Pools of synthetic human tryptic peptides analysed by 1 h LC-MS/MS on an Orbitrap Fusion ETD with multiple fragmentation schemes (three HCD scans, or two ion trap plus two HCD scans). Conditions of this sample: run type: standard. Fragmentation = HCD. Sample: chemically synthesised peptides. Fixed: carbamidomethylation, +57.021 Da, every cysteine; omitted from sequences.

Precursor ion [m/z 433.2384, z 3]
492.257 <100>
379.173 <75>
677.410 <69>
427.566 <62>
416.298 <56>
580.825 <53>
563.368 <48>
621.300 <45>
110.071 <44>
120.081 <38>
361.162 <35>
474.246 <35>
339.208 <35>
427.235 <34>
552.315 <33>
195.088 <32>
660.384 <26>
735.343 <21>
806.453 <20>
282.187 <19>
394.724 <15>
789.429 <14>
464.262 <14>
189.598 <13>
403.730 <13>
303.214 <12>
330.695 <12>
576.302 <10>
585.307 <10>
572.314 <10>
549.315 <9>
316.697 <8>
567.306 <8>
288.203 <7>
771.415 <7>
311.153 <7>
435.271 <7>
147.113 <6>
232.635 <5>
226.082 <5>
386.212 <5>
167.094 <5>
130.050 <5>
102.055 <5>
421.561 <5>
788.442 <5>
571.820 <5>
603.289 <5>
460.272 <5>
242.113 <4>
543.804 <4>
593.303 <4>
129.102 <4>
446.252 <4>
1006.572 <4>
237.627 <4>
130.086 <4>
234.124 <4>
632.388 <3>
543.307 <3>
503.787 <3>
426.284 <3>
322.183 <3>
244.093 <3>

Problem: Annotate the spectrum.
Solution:
y1 +K: 147.113
y2 +R: 303.214
y3 +L: 416.298
y4 +F: 563.368
y4²⁺: 282.187
y5 +N: 677.410
y5²⁺: 339.208
y6 +E: 806.453
y6²⁺: 403.730
y7²⁺ +L: 460.272
y8 +S: 1006.572
y8²⁺: 503.787
y9²⁺ +P: 552.315
y10²⁺ +G: 580.825
b2 +HG: 195.088
b4 +PS: 379.173
b5 +L: 492.257
b6 +E: 621.300
b6²⁺: 311.153
b7 +N: 735.343
b10²⁺ +FLR: 576.302
y1-H2O: 129.102
y1-NH3: 130.086
y5-NH3: 660.384
y5-NH3²⁺: 330.695
y6-H2O: 788.442
y6-NH3: 789.429
y6-H2O²⁺: 394.724
y9-H2O²⁺: 543.307
y9-NH3²⁺: 543.804
y10-H2O²⁺: 571.820
y10-NH3²⁺: 572.314
b4-H2O: 361.162
b5-H2O: 474.246
b5-H2O²⁺: 237.627
b6-H2O: 603.289
a2: 167.094
a5: 464.262
a6: 593.303
prec-H2O³⁺: 427.235
prec-NH3³⁺: 427.566
internal-EN-H2O: 226.082
internal-GPS: 242.113
internal-EN: 244.093
E immonium: 102.055
H immonium: 110.071
F immonium: 120.081

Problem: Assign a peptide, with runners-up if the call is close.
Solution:
  HGPSLENFLRK (almost certain)

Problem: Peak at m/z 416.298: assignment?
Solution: The ion at m/z 416.298 is y3, corresponding to the last 3 residues (LRK), charge 1+.

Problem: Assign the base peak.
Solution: For m/z 492.257, the assignment is b5: the first 5 residues (HGPSL), charge 1+.

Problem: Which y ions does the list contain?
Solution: y1, y2, y3, y4, y5, y6, y7, y8, y9 and y10.